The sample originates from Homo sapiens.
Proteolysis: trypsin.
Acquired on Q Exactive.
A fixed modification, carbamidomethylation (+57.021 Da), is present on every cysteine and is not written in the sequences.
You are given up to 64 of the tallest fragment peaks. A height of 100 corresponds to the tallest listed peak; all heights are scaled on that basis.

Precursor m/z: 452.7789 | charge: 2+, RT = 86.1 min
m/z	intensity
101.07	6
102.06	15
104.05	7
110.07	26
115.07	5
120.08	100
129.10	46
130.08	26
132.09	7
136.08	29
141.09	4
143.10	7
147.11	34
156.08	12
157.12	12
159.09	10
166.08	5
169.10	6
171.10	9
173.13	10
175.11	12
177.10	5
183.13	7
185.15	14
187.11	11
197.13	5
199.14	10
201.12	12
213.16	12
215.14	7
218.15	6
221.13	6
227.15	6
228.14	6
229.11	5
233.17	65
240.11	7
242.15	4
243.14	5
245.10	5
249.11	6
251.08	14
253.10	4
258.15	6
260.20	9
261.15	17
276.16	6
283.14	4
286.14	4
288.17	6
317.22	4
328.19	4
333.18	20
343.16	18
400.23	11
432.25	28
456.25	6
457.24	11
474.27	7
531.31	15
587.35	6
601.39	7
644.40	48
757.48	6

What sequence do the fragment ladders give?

Charge 2+ and m/z 452.7789 put the neutral mass of the precursor at 903.543 Da.

For the y series, read from the C-terminus and start from water plus a proton (19.018):
y2 276.16: +257.14 = a gap, perhaps E + K, or R + T
y3 333.18: +57.02 = G
y4 432.25: +99.07 = V
y5 531.31: +99.06 = V
y6 644.40: +113.09 = L/I
y7 757.48: +113.08 = L/I
From the final y ion to the whole peptide (MH+): 147.07 = F

Partial sequence: FLLVVG{257.14}. Any L could be I.

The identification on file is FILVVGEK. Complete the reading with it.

Gap 257.14 -> EK (257.138)
Whole peptide: calculated 903.543 Da, measured 903.543.

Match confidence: 99%
Fragment assignments:
* 102.06 = imm(E)
* 120.08 = imm(F)
* 233.17 = a2
* 258.15 = y2-H2O
* 276.16 = y2
* 286.14 = internal VGE
* 333.18 = y3
* 432.25 = y4
* 531.31 = y5
* 644.40 = y6
* 757.48 = y7